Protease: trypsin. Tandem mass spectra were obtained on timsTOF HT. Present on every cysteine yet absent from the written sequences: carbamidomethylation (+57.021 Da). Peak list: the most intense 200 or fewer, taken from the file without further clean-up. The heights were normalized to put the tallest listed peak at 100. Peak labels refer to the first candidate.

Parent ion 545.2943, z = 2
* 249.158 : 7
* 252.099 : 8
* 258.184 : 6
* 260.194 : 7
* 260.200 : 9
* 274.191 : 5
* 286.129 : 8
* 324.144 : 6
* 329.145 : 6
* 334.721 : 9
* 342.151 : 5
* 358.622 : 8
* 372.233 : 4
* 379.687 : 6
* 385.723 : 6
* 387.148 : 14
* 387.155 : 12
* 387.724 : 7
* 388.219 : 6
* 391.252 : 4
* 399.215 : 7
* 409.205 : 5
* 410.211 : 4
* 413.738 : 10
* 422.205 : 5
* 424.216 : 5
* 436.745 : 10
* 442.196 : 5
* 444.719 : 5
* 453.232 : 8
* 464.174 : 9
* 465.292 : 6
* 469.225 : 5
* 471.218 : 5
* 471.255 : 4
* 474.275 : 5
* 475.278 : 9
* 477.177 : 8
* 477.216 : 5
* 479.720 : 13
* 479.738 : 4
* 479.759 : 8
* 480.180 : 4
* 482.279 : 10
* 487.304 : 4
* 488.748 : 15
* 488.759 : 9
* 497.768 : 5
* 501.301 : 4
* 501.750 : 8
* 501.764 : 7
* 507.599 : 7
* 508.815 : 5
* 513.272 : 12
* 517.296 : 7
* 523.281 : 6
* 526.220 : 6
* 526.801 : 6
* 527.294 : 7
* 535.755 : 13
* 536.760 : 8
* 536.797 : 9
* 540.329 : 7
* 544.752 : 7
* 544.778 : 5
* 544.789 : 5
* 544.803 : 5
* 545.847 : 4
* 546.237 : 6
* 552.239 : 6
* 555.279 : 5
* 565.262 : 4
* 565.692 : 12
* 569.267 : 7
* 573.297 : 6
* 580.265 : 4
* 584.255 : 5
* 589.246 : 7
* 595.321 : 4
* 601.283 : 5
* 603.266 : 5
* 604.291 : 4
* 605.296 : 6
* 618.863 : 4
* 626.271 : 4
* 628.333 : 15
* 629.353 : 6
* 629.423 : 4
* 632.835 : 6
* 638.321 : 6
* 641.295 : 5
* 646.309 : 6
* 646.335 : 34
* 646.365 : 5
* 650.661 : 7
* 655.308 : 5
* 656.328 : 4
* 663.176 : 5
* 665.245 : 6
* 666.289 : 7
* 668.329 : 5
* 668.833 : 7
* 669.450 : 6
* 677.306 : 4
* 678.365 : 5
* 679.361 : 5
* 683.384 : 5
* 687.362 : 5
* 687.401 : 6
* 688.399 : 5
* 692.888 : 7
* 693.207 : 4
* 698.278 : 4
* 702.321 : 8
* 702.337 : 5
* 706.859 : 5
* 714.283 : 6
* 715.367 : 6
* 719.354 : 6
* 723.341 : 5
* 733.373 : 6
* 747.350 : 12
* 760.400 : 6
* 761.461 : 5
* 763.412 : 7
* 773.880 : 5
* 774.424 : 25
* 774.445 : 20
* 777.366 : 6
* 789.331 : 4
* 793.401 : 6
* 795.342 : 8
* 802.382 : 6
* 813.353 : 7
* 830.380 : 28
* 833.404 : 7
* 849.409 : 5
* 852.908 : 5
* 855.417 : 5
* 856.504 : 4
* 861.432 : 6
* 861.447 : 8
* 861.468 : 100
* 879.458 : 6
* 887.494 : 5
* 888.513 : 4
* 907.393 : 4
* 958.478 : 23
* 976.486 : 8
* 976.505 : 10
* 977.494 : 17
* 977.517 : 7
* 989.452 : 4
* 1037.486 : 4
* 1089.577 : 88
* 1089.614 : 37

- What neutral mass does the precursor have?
  Computed: 1088.574 Da. Method: (m/z − 1.00728) × 2.

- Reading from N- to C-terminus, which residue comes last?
  Residue: lysine (K).

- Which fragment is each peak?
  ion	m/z
y2 +LK	260.20
y4 +EQ	517.30
y5 +E	646.34
y6 +K	774.45
y6++	387.72
y7 +S	861.47
y8 +D	976.49
y8++	488.75
b5	573.30
b6 +E	702.32
b7 +Q	830.38
y5-H2O	628.33
y8-H2O	958.48
y8-H2O++	479.74
b5-H2O	555.28
b7-NH3	813.35
precursor	1089.58
internal EEQ	387.15

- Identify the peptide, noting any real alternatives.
  LDSKEEQLK (very high, 99%)

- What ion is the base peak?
  What appears at m/z 861.468 is y7, namely the last 7 residues (SKEEQLK), charge 1+.

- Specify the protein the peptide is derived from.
  MvdD family ATP-grasp ribosomal peptide maturase (D1631_08100, A0A3M7TF20), residues 125 to 133 (other genes whose proteins hold it: 1).

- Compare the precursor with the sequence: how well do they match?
  The mass error is +2.5 ppm, as the calculated m/z is 545.2930.

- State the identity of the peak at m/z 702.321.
  Peak at m/z 702.321, assigned b6: the first 6 residues (LDSKEE), charge 1+.